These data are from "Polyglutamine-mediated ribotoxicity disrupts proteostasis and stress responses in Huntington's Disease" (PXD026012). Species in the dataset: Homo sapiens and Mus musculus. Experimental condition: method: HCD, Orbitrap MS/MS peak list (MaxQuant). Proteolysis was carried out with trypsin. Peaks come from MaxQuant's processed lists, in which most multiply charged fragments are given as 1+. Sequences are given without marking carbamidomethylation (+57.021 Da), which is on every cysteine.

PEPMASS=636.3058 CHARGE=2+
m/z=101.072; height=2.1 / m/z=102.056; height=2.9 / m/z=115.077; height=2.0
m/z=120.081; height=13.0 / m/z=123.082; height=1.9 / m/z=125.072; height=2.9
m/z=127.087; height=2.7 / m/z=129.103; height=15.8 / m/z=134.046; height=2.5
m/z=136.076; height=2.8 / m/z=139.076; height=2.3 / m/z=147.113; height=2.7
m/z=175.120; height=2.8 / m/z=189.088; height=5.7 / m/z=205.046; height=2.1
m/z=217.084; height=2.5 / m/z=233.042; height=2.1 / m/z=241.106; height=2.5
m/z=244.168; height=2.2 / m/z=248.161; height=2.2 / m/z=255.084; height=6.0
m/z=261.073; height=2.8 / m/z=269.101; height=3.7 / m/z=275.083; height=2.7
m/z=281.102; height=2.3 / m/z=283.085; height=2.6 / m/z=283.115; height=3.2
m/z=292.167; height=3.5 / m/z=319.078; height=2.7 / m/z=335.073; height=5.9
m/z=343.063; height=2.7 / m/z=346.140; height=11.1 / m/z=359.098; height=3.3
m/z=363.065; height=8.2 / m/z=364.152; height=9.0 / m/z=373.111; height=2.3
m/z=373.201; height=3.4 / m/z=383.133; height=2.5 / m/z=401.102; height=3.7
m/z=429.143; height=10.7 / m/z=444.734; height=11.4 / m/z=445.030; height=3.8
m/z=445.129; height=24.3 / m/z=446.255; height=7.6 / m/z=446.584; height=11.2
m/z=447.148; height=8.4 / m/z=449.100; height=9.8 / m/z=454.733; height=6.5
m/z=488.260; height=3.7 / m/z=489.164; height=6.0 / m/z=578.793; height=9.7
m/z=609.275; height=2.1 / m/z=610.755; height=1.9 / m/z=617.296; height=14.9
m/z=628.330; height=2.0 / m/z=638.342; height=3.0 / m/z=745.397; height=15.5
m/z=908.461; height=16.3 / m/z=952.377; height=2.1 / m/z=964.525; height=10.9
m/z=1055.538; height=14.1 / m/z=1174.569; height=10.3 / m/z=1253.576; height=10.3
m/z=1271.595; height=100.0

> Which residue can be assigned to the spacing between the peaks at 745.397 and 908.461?
The gap equals 163.064 and corresponds to tyrosine (Y), which has a residue mass of 163.063.

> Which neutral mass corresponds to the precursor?
1270.597 Da, which is the difference m/z − 1.00728 multiplied by 2.

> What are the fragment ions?
y(1)	175.120
y(4)	488.260
y(5)	617.296
y(6)	745.397
y(6)++	373.201
y(7)	908.461
y(7)++	454.733
y(8)	1055.538
y(9)++	578.793
b(2)	217.084
b(3)	364.152
b(3)-H2O	346.140
a(2)	189.088
imm. Q	101.072
imm. E	102.056
imm. F	120.081
imm. Y	136.076

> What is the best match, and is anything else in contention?
1) DTFYKEQQGR, probability 99%

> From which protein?
MICOS complex subunit Mic25 (Chchd6, Q91VN4, Mus musculus), residues 190 to 199.

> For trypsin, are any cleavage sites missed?
The sequence shows 1: after K5.